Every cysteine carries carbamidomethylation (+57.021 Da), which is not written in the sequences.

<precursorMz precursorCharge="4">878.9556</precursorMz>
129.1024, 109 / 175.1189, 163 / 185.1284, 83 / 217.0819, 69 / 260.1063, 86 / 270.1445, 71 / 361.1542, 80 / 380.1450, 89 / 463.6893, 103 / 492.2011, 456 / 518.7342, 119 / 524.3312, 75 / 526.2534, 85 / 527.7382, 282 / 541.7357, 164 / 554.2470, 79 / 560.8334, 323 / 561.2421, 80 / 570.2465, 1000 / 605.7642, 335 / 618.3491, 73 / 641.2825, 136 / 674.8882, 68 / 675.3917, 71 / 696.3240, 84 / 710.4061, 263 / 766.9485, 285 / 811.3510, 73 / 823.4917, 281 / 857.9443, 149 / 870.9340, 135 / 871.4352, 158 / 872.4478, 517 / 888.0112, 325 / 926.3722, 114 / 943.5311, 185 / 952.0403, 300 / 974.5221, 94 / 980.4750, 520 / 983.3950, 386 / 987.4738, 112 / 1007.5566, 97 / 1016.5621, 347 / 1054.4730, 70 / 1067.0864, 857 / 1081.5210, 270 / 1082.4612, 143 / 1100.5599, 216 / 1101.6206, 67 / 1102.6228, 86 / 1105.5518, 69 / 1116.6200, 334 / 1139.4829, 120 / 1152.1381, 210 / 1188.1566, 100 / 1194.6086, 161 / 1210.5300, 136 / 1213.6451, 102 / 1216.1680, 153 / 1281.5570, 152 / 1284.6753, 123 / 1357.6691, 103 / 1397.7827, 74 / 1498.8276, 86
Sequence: [Gln->pyro-Glu]-QAPHHAADDGVGAAVTEQELLALDTIRPEHVLR
Confidence: very high, 99%
Other candidates: n/a
Modifications: cyclisation to pyroglutamate on the N-terminus
Theoretical neutral mass: 3511.7808 Da
Precursor error: +3.6 ppm
From protein: Protein unc-119 homolog B (UNC119B, A6NIH7)
Protein's organism: Homo sapiens
Precursor neutral mass: 3511.793 Da
Stretches of unproven order: Q1-H5, T25-E29, H30-L32
Fragment annotation: 175.1189 = y1 | 185.1284 = int LA | 217.0819 = int DT | 463.6893 = b9^2 | 492.2011 = b10^2 | 524.3312 = y4 | 526.2534 = a5 | 541.7357 = b11^2 | 554.2470 = b5 | 560.8334 = y9^2 | 561.2421 = b12-18^2 | 570.2465 = b12^2 | 605.7642 = b13^2 | 618.3491 = y10^2 | 641.2825 = b14^2 | 674.8882 = y11^2 | 675.3917 = y11^2 M+1 | 696.3240 = b7 | 710.4061 = y12^2 | 766.9485 = y13^2 | 811.3510 = b8 | 823.4917 = y14^2 | 888.0112 = y15^2 | 926.3722 = b9 | 943.5311 = y16-17^2 | 952.0403 = y16^2 | 983.3950 = b10 | 1007.5566 = y17-18^2 | 1016.5621 = y17^2 | 1054.4730 = a11 | 1067.0864 = y18^2 | 1082.4612 = b11 | 1116.6200 = y19^2 | 1139.4829 = b12 | 1152.1381 = y20^2 | 1210.5300 = b13 | 1216.1680 = y22^2 | 1281.5570 = b14

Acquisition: Sample from Homo sapiens. Experimental condition: clinical group: histologically normal; time: fetal; material: ovary; extract: basic reversed-phase peptide fractionation; method: basic reversed-phase fractionation, LTQ Orbitrap Elite; fraction: 24. Peptides were produced with trypsin as the protease. Fragment ions were generated by HCD.